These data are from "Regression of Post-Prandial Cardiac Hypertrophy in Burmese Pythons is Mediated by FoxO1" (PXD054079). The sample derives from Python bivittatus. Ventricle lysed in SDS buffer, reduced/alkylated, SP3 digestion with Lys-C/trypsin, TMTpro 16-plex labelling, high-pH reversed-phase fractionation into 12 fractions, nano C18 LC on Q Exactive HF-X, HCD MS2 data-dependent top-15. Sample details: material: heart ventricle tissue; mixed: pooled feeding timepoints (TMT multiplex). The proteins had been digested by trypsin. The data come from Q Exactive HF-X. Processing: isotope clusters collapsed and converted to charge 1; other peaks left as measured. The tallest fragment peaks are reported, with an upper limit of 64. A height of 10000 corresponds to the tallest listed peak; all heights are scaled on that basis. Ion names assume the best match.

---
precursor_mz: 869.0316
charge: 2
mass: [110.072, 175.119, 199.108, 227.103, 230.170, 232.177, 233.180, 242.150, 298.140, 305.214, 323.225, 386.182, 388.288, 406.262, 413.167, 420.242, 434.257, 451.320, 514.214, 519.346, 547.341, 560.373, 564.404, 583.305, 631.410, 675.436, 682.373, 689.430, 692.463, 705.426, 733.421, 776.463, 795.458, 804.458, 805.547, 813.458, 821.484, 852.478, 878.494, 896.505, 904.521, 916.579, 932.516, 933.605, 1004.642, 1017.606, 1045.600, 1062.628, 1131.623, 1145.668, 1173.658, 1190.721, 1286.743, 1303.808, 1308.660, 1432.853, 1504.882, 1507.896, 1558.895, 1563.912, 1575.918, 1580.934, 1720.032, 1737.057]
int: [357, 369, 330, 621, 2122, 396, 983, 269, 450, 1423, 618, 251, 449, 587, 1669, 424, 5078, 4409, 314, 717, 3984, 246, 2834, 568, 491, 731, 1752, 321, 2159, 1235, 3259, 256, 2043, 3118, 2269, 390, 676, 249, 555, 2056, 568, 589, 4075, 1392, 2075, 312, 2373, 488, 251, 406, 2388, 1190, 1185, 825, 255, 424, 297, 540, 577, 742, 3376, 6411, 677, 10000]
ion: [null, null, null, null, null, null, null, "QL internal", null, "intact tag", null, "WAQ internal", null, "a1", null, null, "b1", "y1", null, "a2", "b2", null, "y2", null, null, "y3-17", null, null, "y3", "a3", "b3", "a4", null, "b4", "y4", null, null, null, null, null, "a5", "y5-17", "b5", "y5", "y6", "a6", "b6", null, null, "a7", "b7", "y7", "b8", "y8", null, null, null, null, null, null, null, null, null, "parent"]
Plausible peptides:
#1 (tmtpro)-ELWAQLQLK(tmtpro), 0.99
Modifications: a TMTpro tag on the N-terminus and a TMTpro tag on K9; Elemental formula: C69[13C]14H135N15[15N]4O20; Precursor error: +0.3 ppm; Matched intensity: 65%; Cleavages seen: 8 of 8; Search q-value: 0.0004; Protein: protein-ribulosamine 3-kinase (FN3KRP, A0A9F2R1Y6); Position in protein: 191-199; Protein's organism: Python bivittatus; Residues the ladder does not order: none